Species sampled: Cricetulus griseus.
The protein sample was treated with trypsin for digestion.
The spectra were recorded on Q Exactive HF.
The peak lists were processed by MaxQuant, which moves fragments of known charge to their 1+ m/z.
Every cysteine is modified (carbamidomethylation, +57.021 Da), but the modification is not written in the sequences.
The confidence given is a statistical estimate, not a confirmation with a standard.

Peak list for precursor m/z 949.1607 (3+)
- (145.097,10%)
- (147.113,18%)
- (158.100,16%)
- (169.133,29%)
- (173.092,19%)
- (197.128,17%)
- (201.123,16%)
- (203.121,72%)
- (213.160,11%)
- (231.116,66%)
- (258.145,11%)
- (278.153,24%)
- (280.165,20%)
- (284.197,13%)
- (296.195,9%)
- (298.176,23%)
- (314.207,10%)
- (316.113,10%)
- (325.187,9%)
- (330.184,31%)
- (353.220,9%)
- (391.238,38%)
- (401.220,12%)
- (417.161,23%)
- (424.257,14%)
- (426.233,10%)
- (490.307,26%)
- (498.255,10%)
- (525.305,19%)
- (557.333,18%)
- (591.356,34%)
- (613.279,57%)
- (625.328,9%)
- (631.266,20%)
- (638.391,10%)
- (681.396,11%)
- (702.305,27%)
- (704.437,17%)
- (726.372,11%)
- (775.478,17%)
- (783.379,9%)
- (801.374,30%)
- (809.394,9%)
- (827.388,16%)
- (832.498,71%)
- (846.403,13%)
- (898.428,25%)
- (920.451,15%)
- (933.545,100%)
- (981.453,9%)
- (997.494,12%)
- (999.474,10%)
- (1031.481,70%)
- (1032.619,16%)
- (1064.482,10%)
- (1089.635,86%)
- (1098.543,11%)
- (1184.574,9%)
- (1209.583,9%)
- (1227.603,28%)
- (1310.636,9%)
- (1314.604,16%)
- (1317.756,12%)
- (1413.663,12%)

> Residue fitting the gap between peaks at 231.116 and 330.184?
The match is valine (V): gap 99.068, residue mass 99.068.

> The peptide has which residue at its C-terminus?
Lysine, i.e. K.

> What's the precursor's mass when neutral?
Multiplying (m/z − 1.00728) by 3 gives a neutral mass of 2844.460 Da.

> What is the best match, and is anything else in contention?
MVVASDKDGQPVTAEDLGVTGALTVLMK 0.99

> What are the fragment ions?
ion	m/z
int TA-CO	145.097
y1	147.113
int PV-CO	169.133
int TA	173.092
int PV	197.128
int VT	201.123
a2	203.121
int VL	213.160
b2	231.116
int VAS	258.145
y2	278.153
int PVT-H2O	280.165
int LTV-H2O	296.195
int PVT	298.176
int LTV	314.207
int AED	316.113
int QPV	325.187
b3	330.184
y3	391.238
b4	401.220
int TAED	417.161
int QPVT	426.233
y4	490.307
int PVTAE	498.255
y5	591.356
int PVTAED	613.279
y6	704.437
y7	775.478
y8	832.498
b8	846.403
b18-H2O^2	898.428
y9	933.545
b10	1031.481
y10	1032.619
y11	1089.635
b12-H2O	1209.583
b12	1227.603
b13-H2O	1310.636
y13	1317.756

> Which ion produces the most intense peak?
The ion at m/z 933.545 is y9, corresponding to the last 9 residues (TGALTVLMK), charge 1+.

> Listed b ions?
b2, b3, b4, b8, b10 and b12.